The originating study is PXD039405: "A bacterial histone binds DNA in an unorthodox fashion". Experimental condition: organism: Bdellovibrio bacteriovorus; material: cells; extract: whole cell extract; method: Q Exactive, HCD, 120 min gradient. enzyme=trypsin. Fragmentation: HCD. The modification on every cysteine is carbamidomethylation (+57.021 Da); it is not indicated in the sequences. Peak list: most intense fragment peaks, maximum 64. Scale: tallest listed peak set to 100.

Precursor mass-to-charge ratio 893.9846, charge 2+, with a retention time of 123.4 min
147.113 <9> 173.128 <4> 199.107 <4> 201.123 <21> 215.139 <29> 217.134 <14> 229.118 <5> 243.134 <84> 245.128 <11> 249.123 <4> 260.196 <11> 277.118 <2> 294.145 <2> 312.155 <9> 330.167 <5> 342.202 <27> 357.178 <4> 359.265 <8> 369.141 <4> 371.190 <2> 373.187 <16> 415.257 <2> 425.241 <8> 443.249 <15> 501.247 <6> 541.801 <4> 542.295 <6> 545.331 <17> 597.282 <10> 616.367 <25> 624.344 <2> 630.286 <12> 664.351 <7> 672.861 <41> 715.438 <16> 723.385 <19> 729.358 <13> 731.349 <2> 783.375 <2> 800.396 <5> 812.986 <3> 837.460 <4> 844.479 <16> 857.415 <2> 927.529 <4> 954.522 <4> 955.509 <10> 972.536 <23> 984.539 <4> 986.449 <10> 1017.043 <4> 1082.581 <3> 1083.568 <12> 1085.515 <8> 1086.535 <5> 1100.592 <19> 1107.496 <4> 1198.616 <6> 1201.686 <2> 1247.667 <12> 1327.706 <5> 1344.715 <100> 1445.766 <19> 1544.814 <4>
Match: LEVTPFQQEVAGEVLK - firm, 99%
Modified residues: none
Molecular formula: C81H131N19O26
Theoretical neutral mass: 1785.9513 Da
Error: +1.9 ppm
Explained intensity: 86%
Bonds covered: 13 of 15
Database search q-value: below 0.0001
Protein match: UvrABC system protein A (B9G79_17500, A0A1Z3NCS7)
Position in protein: 480-495
Protein's organism: Bdellovibrio bacteriovorus
Measured neutral mass: 1785.955 Da
Order taken from the database: L1-E2, G12-E13
Matched peaks: 147.113: y1; 173.128: internal VT-CO; 199.107: internal TP; 201.123: internal VT; 215.139: a2; 217.134: internal PF-CO; 229.118: internal EV; 243.134: b2; 245.128: internal PF; 260.196: y2; 312.155: internal EVT-H2O; 330.167: internal EVT; 342.202: b3; 357.178: internal QEV; 359.265: y3; 373.187: internal PFQ; 415.257: a4; 425.241: b4-H2O; 443.249: b4; 501.247: internal PFQQ; 541.801: y10-H2O++; 545.331: y5; 616.367: y6; 630.286: internal PFQQE; 664.351: y12-NH3++; 672.861: y12++; 715.438: y7; 723.385: y13++; 729.358: internal PFQQEV; 844.479: y8; 954.522: y9-H2O; 955.509: y9-NH3; 972.536: y9; 1082.581: y10-H2O; 1083.568: y10-NH3; 1100.592: y10; 1247.667: y11; 1344.715: y12; 1445.766: y13